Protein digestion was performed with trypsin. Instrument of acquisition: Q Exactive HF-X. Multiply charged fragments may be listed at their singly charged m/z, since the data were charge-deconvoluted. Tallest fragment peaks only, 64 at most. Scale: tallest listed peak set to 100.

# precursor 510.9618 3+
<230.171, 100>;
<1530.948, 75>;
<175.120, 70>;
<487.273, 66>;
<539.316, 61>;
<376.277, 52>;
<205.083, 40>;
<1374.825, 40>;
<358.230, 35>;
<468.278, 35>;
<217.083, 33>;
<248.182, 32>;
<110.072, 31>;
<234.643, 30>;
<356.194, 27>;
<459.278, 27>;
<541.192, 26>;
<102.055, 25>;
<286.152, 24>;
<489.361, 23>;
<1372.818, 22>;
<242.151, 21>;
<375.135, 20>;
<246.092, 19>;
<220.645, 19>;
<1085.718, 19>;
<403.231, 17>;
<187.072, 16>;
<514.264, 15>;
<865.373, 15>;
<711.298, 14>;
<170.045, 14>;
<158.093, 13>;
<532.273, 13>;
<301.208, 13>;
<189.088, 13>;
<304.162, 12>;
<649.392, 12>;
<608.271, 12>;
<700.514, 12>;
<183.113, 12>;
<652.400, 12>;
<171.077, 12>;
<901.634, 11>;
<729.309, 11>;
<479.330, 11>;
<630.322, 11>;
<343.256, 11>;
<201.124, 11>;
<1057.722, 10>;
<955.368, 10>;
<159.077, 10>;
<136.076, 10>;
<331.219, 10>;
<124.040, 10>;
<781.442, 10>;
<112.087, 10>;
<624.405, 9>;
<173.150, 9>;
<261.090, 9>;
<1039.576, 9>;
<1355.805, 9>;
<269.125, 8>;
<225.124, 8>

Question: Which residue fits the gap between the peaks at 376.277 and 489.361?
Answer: The interval measures 113.084 and matches leucine or isoleucine (L/I), residue mass 113.084.

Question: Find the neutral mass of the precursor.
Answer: Evaluating 3 × (m/z − 1.00728) gives 1529.864 Da.

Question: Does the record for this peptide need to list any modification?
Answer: Yes, specifically a TMT 6/10/11-plex tag on the N-terminus, carbamidomethylation on C7 and a TMT 6/10/11-plex tag on K9.

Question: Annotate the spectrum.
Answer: 102.055 -> immonium E; 110.072 -> immonium H; 230.171 -> tag ion; 234.643 -> b2²⁺; 331.219 -> b1; 376.277 -> y1; 468.278 -> b2; 489.361 -> y2; 539.316 -> b3; 624.405 -> a4; 649.392 -> y3; 652.400 -> b4; 781.442 -> b5

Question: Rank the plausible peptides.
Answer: [+229.1629]-THALETC[+57.0215]LK[+229.1629] [confident, 99%]

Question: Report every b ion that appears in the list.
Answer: b1, b2, b3, b4 and b5.

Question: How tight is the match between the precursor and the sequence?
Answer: Error in ppm: -0.4 (calculated m/z 510.9620).

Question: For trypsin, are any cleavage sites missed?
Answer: No missed cleavages.

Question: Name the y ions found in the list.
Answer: y1, y2 and y3.